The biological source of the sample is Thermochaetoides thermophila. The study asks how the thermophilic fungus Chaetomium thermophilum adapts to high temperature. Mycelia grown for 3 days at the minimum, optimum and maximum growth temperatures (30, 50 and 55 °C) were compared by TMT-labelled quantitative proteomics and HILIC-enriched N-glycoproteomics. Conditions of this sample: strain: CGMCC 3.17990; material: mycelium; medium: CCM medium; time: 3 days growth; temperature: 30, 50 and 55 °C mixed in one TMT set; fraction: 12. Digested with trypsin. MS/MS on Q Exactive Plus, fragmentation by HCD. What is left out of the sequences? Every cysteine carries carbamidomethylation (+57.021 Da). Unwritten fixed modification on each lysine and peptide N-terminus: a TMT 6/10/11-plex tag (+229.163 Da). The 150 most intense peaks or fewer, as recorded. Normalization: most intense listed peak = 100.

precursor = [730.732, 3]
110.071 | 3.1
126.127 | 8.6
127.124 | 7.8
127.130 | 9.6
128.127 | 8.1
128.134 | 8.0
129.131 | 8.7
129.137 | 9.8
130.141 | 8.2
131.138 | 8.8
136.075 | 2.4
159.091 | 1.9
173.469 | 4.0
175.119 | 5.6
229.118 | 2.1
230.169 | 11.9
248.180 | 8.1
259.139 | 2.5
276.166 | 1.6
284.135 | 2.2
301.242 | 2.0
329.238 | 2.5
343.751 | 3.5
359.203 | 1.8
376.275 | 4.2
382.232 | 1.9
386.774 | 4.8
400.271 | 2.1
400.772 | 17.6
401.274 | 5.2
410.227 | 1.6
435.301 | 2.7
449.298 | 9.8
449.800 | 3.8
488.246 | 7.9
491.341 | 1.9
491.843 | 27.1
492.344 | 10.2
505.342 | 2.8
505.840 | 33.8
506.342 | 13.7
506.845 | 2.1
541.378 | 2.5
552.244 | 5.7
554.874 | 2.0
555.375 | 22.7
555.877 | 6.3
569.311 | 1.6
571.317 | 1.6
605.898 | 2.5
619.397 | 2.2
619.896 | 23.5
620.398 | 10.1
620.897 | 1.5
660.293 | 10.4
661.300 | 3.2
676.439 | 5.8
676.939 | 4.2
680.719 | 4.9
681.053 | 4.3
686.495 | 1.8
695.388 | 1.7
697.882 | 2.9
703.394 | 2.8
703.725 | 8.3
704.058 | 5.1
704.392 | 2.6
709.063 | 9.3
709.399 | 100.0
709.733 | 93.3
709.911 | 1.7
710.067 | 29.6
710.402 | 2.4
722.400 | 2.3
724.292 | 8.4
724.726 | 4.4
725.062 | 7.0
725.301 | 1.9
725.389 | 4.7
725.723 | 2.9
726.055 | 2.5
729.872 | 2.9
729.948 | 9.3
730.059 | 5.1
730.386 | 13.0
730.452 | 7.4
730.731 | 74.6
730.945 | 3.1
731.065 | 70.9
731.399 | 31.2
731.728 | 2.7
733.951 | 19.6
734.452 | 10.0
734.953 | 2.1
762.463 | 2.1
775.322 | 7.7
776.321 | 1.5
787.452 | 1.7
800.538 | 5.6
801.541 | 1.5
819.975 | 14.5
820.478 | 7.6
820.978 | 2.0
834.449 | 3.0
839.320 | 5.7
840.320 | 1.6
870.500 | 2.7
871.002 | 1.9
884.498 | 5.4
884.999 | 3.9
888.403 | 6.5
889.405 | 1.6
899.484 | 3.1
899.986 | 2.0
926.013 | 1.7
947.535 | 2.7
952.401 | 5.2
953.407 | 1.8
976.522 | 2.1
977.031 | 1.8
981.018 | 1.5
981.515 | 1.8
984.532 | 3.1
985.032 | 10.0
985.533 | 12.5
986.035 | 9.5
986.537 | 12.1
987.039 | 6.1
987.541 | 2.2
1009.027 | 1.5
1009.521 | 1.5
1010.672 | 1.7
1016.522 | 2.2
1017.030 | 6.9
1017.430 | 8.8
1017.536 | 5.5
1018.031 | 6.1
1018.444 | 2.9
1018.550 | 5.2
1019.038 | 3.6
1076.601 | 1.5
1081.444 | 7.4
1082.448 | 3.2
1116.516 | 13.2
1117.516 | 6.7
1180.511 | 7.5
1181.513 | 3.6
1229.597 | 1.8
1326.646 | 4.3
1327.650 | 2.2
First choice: VKNPIVELDGDEM(ox)TR - high, 99%
Modified residues: oxidation on M13; Chemical formula: C88[13C]8H162N22[15N]2O31S; Explained intensity: 73%; Bonds covered: 14 of 14; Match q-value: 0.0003; Species: Chaetomium thermophilum; Precursor neutral mass: 2189.174 Da; Order not fixed by the main ion series: none
Fragment matches:
  175.119 y_1
  276.166 y_2
  552.244 y_4
  724.292 y_6
  839.320 y_7
  952.401 y_8
  1081.444 y_9
  1180.511 y_10
  329.238 b_1
  686.495 b_2
  343.751 b_2²⁺
  800.538 b_3
  400.772 b_3²⁺
  449.298 b_4²⁺
  1010.672 b_5
  505.840 b_5²⁺
  555.375 b_6²⁺
  619.896 b_7²⁺
  676.439 b_8²⁺
  733.951 b_9²⁺
  762.463 b_10²⁺
  819.975 b_11²⁺
  884.498 b_12²⁺
  259.139 y_2-NH3
  359.203 y_3-CH4SO
  488.246 y_4-CH4SO
  660.293 y_6-CH4SO
  775.322 y_7-CH4SO
  888.403 y_8-CH4SO
  1116.516 y_10-CH4SO
  1229.597 y_11-CH4SO
  1326.646 y_12-CH4SO
  301.242 a_1
  709.399 parent-CH4SO³⁺
  724.726 parent-H2O³⁺
  725.062 parent-NH3³⁺
  730.731 parent³⁺
  230.169 cleaved tag
  126.127 reporter
  127.124 reporter
  127.130 reporter
  128.127 reporter
  128.134 reporter
  129.131 reporter
  129.137 reporter
  130.141 reporter
  131.138 reporter
  401.274 b_3²⁺+i
  449.800 b_4²⁺+i
  506.342 b_5²⁺+i
  506.845 b_5²⁺+2i
  555.877 b_6²⁺+i
  620.398 b_7²⁺+i
  620.897 b_7²⁺+2i
  661.300 y_6-CH4SO+i
  676.939 b_8²⁺+i
  709.733 parent-CH4SO³⁺+i
  710.067 parent-CH4SO³⁺+2i
  710.402 parent-CH4SO³⁺+3i
  725.301 y_6+i
  731.065 parent³⁺+i
  731.399 parent³⁺+2i
  731.728 parent³⁺+3i
  734.452 b_9²⁺+i
  734.953 b_9²⁺+2i
  776.321 y_7-CH4SO+i
  801.541 b_3+i
  820.478 b_11²⁺+i
  820.978 b_11²⁺+2i
  840.320 y_7+i
  884.999 b_12²⁺+i
  889.405 y_8-CH4SO+i
  953.407 y_8+i
  1082.448 y_9+i
  1117.516 y_10-CH4SO+i
  1181.513 y_10+i
  1327.650 y_12-CH4SO+i